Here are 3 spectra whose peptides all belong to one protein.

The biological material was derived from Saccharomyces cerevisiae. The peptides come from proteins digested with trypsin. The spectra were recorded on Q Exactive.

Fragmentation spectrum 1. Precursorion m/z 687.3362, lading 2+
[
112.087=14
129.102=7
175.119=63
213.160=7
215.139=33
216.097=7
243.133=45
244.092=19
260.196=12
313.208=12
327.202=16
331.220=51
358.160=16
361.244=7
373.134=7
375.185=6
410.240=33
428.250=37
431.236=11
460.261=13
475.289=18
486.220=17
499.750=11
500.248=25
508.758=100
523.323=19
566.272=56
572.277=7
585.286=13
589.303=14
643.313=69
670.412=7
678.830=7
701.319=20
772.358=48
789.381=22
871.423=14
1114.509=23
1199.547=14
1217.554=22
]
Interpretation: LEDQVAEEERR (prob. 0.99)
Ions assigned: Imm-R-NH3 at 112.087, y1 at 175.119, a2 at 215.139, internal-DQ-CO at 216.097, b2 at 243.133, internal-DQ at 244.092, y2-H2O at 313.208, y2 at 331.220, b3 at 358.160, internal-EDQ at 373.134, y3 at 460.261, b4 at 486.220, y8-H2O++ at 499.750, y8-NH3++ at 500.248, y8++ at 508.758, y9++ at 566.272, y4-NH3 at 572.277, b5 at 585.286, y4 at 589.303, y5-NH3 at 701.319, y6-NH3 at 772.358, y6 at 789.381, y7-NH3 at 871.423, y9-NH3 at 1114.509, b10 at 1199.547

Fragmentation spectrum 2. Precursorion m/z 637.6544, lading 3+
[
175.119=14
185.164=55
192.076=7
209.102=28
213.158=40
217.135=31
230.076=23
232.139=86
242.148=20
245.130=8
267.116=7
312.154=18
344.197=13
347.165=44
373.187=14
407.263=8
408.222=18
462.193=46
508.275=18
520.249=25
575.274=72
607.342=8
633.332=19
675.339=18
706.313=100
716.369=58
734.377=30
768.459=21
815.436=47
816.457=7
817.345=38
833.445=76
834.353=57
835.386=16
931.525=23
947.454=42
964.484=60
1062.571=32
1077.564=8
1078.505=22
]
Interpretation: AHPDVLTVMLQMLDDGR (prob. 0.99)
Ions assigned: y1 at 175.119, internal-VL-CO at 185.164, b2 at 209.102, internal-VL at 213.158, internal-ML-CO at 217.135, y2 at 232.139, internal-LQ at 242.148, internal-ML at 245.130, internal-PDV at 312.154, internal-VML at 344.197, y3 at 347.165, internal-MLQ at 373.187, b8-H2O++ at 408.222, y4 at 462.193, b5 at 520.249, y5 at 575.274, b6 at 633.332, y6 at 706.313, b7-H2O at 716.369, b7 at 734.377, b8-H2O at 815.436, y7-NH3 at 817.345, b8 at 833.445, y8 at 947.454, b9 at 964.484, b10 at 1077.564, y9 at 1078.505

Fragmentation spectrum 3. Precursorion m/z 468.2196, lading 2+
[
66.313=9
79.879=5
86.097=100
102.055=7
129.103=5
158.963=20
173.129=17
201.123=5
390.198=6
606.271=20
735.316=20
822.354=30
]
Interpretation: LSESENEK (prob. 0.99)
Ions assigned: Imm-L/I at 86.097, Imm-E at 102.055, y1-H2O at 129.103, a2 at 173.129, b2 at 201.123, y3 at 390.198, y5 at 606.271, y6 at 735.316, y7 at 822.354

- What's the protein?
  Heat shock protein 104 (HSP104, P31539).

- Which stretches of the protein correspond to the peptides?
  LEDQVAEEERR (520-530), LSESENEK (561-568), AHPDVLTVMLQMLDDGR (691-707).

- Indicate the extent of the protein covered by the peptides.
  36 of 908 residues; coverage 4%.